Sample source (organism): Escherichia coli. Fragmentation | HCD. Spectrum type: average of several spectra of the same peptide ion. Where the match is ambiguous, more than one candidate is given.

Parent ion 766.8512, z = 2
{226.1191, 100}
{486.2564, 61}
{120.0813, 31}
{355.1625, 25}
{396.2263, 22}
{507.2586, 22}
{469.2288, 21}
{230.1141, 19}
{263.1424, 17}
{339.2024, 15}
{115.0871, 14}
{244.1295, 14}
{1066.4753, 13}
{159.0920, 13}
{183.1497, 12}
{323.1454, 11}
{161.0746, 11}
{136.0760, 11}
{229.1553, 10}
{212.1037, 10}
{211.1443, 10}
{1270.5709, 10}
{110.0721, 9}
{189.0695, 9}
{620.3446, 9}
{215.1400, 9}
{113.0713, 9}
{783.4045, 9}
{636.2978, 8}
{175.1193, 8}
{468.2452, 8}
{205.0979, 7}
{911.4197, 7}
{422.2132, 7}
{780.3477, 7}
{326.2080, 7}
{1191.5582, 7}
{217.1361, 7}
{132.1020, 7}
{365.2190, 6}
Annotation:
| m/z | ion |
|---|---|
| 132.1020 | y1 |
| 263.1424 | y2 |
| 323.1454 | b3 |
| 422.2132 | b4 |
| 780.3477 | b7 |
| 1066.4753 | b10 |
| 1270.5709 | b12 |
| 110.0721 | imm. H |
| 120.0813 | imm. F |
| 159.0920 | imm. W |
Suggested sequence: ANHVGDWGTQFGML
Probability: 90%
Other possibilities: none found
Elemental formula: C68H97N19O20S | Backbone bonds with an ion: 6 of 13 | Source protein: Arginine--tRNA ligase (argS, P11875) | Species: Escherichia coli | Residues the ladder does not order: A1-H3, G5-W7, G8-Q10, F11-G12